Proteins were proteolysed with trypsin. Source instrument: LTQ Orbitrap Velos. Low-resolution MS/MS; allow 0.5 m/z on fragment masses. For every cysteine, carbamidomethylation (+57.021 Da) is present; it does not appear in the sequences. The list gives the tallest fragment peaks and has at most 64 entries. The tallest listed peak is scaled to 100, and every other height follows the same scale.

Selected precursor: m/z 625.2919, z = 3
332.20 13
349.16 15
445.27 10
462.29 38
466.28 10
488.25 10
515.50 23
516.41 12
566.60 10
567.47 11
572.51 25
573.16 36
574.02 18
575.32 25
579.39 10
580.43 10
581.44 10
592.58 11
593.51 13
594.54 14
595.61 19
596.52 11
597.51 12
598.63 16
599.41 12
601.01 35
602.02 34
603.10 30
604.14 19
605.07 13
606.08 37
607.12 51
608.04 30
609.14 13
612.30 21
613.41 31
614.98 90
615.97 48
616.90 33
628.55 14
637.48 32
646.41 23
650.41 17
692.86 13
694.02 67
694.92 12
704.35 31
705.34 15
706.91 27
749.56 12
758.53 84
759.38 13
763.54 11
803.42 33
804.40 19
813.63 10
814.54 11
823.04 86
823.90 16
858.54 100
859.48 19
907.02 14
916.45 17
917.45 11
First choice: ASAEEIQDHSCAILSSR (confident)
PTMs: only the fixed ones; Elemental formula: C75H124N24O30S; Calculated mass: 1872.8636 Da; Precursor mass error: -5.2 ppm; Share of listed intensity explained: 43%; Bond coverage: 10 of 16; Measured neutral mass: 1872.854 Da
Annotation: y3 at 349.16; y4 at 462.29; y5 at 575.32; y6 at 646.41; y10^2 at 573.16; y11^2 at 637.48; y12^2 at 694.02; y13^2 at 758.53; y14^2 at 823.04; y15^2 at 858.54; b5 at 488.25; b11^2 at 614.98; b12^2 at 650.41; b13^2 at 706.91; b14^2 at 763.54; y3-NH3 at 332.20; y4-NH3 at 445.27